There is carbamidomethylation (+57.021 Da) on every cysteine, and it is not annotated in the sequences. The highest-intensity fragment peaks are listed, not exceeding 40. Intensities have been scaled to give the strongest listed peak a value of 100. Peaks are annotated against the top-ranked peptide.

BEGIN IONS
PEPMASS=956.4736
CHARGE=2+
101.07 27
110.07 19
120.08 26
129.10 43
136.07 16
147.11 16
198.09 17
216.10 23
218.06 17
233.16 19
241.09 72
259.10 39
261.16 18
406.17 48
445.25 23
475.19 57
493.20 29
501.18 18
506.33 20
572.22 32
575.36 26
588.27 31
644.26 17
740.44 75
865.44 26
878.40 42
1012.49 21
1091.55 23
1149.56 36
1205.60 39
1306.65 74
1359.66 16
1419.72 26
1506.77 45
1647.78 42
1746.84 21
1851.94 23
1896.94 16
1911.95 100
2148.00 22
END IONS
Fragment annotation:
740.44,y6
1306.65,y11
241.09,b2-H2O
475.19,b4-H2O
406.17,b3
1506.77,y13
1647.78,b14
878.40,b8
1205.60,y10
259.10,b2
588.27,b5-H2O
493.20,b4
101.07,Q immonium
1419.72,y12
575.36,internal PHKLV
120.08,F immonium
1091.55,y9
216.10,internal TN
1746.84,b15
506.33,y4
110.07,H immonium
198.09,internal TN-H2O
136.07,Y immonium
Peptide matches:
1. [Carbamyl]-SQFSLTNGMYPHKLVF (90%)
Mods: carbamylation on the N-terminus
Chemical formula: C88H130N22O24S
Theoretical neutral mass: 1910.9349 Da
Precursor mass error: -1.2 ppm
Bonds covered: 11 of 15
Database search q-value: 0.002
Taxon: Mus musculus
Measured neutral mass: 1910.933 Da
Residues the ladder does not order: S1-Q2, M9-Y10, P11-H12, K13-L14

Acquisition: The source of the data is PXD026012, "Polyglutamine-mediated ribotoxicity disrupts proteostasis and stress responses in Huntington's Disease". The study's record names Homo sapiens and Mus musculus. Experimental condition: method: HCD, Orbitrap MS/MS peak list (MaxQuant). Enzyme: trypsin. Note that fragments of known charge are reported as if singly charged.